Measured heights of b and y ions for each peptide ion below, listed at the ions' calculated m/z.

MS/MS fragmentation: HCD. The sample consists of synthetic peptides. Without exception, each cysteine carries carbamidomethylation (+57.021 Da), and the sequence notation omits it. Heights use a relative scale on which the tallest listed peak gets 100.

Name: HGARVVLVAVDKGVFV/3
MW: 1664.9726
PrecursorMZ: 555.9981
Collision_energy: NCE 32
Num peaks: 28
118.086 18 y1
195.088 8 b2
211.617 7 b4^2
261.151 7 b5^2
265.155 77 y2
310.685 48 b6^2
367.227 100 b7^2
416.761 80 b8^2
452.280 93 b9^2
501.814 28 b10^2
521.294 3 b5
549.340 8 y5
559.327 51 b11^2
620.363 23 b6
623.375 13 b12^2
651.886 59 b13^2
664.366 16 y6
701.420 28 b14^2
733.447 46 b7
763.435 13 y7
764.964 16 y15^2
774.954 5 b15^2
832.515 26 b8
834.472 20 y8
903.552 23 b9
933.540 5 y9
1002.621 16 b10
1117.648 11 b11

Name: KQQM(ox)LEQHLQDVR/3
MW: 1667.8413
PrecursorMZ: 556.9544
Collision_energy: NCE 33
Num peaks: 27
175.119 12 y1
195.111 2 y3^2
257.161 6 b2
274.187 100 y2
384.212 7 y6^2
385.219 2 b3
389.214 5 y3
448.241 2 y7^2
512.762 2 y8^2
517.273 16 y4
520.253 8 b8^2
532.255 2 b4
569.304 3 y9^2
576.795 3 b9^2
630.357 17 y5
640.824 2 b10^2
642.822 2 y10^2
645.339 2 b5
698.338 16 b11^2
706.851 2 y11^2
767.416 8 y6
770.880 1 y12^2
774.381 3 b6
895.474 3 y7
902.440 3 b7
1024.517 2 y8
1137.601 1 y9

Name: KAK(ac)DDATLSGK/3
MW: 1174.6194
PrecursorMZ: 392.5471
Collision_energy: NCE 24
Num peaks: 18
147.113 30 y1
202.629 10 y4^2
204.134 23 y2
243.140 6 b4^2
253.153 10 y5^2
291.166 100 y3
300.653 22 b5^2
336.172 3 b6^2
370.245 15 b3
386.695 8 b7^2
404.250 79 y4
485.272 20 b4
505.298 79 y5
515.264 5 b10^2
576.335 12 y6
600.299 93 b5
671.336 52 b6
772.384 18 b7